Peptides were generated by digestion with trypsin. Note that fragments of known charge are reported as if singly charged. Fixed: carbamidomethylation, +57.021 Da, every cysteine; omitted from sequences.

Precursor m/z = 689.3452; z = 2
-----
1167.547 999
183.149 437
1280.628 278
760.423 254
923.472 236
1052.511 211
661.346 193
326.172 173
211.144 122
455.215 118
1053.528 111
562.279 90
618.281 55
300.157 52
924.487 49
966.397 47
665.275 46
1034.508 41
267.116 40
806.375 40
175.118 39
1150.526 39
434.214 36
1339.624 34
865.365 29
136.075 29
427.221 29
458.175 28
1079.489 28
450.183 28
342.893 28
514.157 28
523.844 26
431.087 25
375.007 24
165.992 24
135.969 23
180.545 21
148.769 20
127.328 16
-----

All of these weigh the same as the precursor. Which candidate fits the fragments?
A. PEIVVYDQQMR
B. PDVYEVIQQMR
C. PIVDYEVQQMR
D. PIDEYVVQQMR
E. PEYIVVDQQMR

Candidate D. Counting the matched b and y ions gives 4 for A, 4 for B, 7 for C, 13 for D and 4 for E.

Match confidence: confident, 99%
Explained peaks:
  136.08 immonium Y
  175.12 y(1)
  183.15 a(2)
  211.14 b(2)
  326.17 b(3)
  427.22 a(4)
  434.21 y(3)
  455.22 b(4)
  562.28 y(4)
  618.28 b(5)
  661.35 y(5)
  760.42 y(6)
  923.47 y(7)
  1034.51 y(8)-H2O
  1052.51 y(8)
  1150.53 y(9)-NH3
  1167.55 y(9)
  1280.63 y(10)